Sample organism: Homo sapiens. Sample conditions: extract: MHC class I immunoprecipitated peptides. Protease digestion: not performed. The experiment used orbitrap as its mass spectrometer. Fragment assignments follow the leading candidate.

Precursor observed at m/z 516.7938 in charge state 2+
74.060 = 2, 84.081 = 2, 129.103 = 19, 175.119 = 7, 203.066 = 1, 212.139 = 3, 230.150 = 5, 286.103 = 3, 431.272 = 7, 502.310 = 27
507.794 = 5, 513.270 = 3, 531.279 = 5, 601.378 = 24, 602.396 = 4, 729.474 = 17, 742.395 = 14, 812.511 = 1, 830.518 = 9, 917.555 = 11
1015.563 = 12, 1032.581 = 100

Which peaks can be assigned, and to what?
y1 (175.119) | y4 (431.272) | y5 (502.310) | y6 (601.378) | y7 (729.474) | y8 (830.518) | y9 (917.555) | b2 (203.066) | b5 (531.279) | y8-H2O (812.511) | b3-H2O (286.103) | b5-H2O (513.270) | parent-H2O 2+ (507.794) | parent (1032.581) | internal TK-H2O (212.139) | internal TK (230.150) | imm(T) (74.060) | imm(K-NH3) (84.081)

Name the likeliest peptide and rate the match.
DSTKVAGAKR - 99%

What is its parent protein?
FLYWCH family member 2 (FLYWCH2, Q96CP2), residues 50 to 59.